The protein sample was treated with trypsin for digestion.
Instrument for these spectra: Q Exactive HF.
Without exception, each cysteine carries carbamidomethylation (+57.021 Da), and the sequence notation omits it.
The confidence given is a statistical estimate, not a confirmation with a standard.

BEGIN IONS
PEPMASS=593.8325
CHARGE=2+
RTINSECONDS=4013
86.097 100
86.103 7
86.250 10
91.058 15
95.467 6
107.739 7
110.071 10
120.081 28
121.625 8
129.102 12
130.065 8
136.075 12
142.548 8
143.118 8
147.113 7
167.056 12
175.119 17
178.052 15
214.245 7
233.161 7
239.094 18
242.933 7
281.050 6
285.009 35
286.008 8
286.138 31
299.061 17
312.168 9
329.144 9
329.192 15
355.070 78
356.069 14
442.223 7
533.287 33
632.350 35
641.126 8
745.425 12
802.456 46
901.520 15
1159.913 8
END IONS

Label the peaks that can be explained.
175.119 (y1 +R); 329.192 (y3 +PG); 533.287 (y5 +GF); 632.350 (y6 +V); 745.425 (y7 +I); 802.456 (y8 +G); 901.520 (y9 +V); 286.138 (b3 +GDI); 442.223 (b5 +VG); 312.168 (y3-NH3); 86.097 (immonium L/I); 120.081 (immonium F)

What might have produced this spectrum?
GDIVGIVGFPGR (99%)